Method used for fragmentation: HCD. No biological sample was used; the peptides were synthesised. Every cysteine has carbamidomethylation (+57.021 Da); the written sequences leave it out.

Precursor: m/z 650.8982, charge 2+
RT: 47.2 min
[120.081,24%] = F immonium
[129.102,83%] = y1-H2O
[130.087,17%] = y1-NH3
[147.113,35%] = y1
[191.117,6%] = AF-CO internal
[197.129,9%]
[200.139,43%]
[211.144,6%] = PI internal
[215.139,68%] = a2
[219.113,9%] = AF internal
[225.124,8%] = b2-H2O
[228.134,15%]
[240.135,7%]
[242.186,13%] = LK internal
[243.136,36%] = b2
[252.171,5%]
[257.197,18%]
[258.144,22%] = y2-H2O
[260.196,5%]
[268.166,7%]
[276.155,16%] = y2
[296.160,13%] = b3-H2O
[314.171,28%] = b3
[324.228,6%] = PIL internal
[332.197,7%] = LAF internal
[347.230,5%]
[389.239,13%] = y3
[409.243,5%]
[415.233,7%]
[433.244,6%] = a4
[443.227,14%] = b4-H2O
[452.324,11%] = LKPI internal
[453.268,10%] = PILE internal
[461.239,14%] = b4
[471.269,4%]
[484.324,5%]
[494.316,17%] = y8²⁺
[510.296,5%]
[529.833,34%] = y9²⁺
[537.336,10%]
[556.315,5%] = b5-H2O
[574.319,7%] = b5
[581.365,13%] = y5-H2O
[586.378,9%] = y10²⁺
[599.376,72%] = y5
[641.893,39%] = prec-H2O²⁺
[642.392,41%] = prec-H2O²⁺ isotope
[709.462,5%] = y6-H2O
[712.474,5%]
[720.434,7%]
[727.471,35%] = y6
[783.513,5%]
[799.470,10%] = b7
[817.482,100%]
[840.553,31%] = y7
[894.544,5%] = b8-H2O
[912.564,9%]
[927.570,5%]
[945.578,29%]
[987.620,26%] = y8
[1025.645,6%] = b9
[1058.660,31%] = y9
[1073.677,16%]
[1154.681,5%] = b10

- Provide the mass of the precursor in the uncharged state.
  Neutral mass = 2 × (m/z − 1.00728) = 1299.782 Da.

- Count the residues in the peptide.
  Residue count: 11.

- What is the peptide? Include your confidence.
  ELAFLKPILEK (prob. 99%)